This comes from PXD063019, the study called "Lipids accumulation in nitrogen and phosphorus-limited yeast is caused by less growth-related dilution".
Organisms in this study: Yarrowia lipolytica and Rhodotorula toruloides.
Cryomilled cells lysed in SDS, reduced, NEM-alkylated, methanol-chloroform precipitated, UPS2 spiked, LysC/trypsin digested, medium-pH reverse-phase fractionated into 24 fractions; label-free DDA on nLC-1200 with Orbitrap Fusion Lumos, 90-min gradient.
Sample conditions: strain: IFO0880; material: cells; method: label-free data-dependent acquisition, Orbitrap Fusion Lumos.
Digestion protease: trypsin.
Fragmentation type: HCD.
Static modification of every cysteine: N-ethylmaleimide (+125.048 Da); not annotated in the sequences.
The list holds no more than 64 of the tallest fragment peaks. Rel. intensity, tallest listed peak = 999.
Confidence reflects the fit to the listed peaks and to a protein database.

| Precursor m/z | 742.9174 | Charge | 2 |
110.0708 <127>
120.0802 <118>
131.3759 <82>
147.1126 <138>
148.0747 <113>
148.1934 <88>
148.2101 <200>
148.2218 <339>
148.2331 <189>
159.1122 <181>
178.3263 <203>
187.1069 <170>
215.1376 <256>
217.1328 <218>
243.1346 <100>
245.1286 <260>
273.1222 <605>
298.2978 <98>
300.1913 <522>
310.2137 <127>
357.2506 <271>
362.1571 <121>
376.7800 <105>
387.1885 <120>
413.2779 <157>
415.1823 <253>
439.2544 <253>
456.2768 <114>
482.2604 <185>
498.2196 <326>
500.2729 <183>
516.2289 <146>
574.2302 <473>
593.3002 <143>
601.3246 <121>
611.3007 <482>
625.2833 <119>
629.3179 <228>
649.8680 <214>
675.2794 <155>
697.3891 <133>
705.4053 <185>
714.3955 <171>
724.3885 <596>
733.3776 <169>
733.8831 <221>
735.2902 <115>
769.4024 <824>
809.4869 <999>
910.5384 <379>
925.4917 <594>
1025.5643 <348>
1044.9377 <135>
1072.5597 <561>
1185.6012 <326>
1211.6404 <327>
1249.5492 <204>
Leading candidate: SVILFGVPLHM(+15.99)QK, confident, 99%
Modifications: oxidation on M11 | Elemental formula: C69H113N17O17S | Theoretical neutral mass: 1483.8221 Da | Share of listed intensity explained: 27% | Backbone bonds with an ion: 6 of 12 | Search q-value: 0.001
Identified fragments: 110.0708 imm. H; 120.0802 imm. F; 147.1126 y1; 159.1122 a2; 187.1069 b2; 300.1913 b3; 310.2137 int VPL; 413.2779 b4; 649.8680 y11++; 705.4053 y6-CH4SO; 769.4024 y6; 925.4917 y8; 1072.5597 y9